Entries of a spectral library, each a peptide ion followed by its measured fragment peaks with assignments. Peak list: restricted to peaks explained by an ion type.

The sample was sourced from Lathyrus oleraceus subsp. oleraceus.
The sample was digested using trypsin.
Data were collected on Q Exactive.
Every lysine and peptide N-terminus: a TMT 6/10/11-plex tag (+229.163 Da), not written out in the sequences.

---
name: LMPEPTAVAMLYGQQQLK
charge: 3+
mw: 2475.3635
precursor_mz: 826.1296
mz: [136.0756, 171.1127, 181.0969, 186.0865, 199.1073, 203.0847, 227.1028, 230.1699, 242.1495, 252.1340, 257.1243, 270.1445, 314.1454, 315.2585, 343.2537, 349.1501, 376.2751, 446.3001, 474.2942, 477.2101, 489.3595, 600.3901, 617.4178, 672.3946, 700.3890, 727.4639, 728.4513, 745.4771, 856.5082, 873.5354, 880.4791, 898.4903, 913.5276, 930.5575, 941.5284, 951.5167, 969.5266, 1068.5950, 1076.5942, 1093.6218, 1139.6317, 1270.6766]
ab: [10, 5, 21, 4, 4, 3, 3, 33, 2, 9, 3, 5, 2, 7, 17, 3, 52, 3, 40, 4, 31, 8, 20, 9, 96, 3, 8, 13, 3, 5, 73, 37, 2, 21, 4, 100, 74, 28, 4, 13, 23, 7]
assignment: ["Imm-Y", "int AV", "int PT-H2O", "int GQ", "int PT", "int AM", "int PE", "intact tag", "int QL", "int PTA-H2O", "int QQ", "int PTA", "int GQQ", "a1", "b1", "int YGQ", "y1", "a2", "b2", "int YGQQ", "y2", "y3-NH3", "y3", "a4", "b4", "y4-H2O", "y4-NH3", "y4", "y5-NH3", "y5", "b6-H2O", "b6", "y6-NH3", "y6", "a7", "b7-H2O", "b7", "b8", "y7-NH3", "y7", "b9", "b10"]
Probability: 0.99

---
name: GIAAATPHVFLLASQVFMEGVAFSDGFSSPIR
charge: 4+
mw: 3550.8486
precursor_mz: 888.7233
mz: [110.0715, 120.0809, 175.1190, 216.0989, 230.1701, 261.0896, 368.2289, 385.2555, 471.3138, 472.2878, 542.3503, 559.3210, 613.3870, 696.4234, 714.4338, 763.4095, 789.9647, 878.4349, 920.5521, 930.5366, 948.5449, 965.4679, 1019.6207, 1047.6144, 1112.5375, 1166.6880, 1183.5735, 1194.6824, 1279.7706, 1307.7664, 1339.6688, 1420.8521, 1491.8867, 1560.9106, 1688.9677, 1706.9784, 1806.0474]
ab: [5, 28, 8, 5, 10, 4, 10, 8, 3, 8, 5, 6, 8, 11, 22, 31, 5, 6, 13, 4, 73, 12, 9, 68, 19, 6, 18, 74, 11, 100, 5, 52, 39, 19, 18, 18, 8]
assignment: ["Imm-H", "Imm-F", "y1", "int SQ", "intact tag", "int ME", "y3-NH3", "y3", "b3", "y4", "b4", "y5", "b5", "b6-H2O", "b6", "y7", "b14²⁺", "y8", "a8", "b8-H2O", "b8", "y9", "a9", "b9", "y10", "a10", "y11", "b10", "a11", "b11", "y13", "b12", "b13", "b14-H2O", "b15-H2O", "b15", "b16"]
Probability: 0.99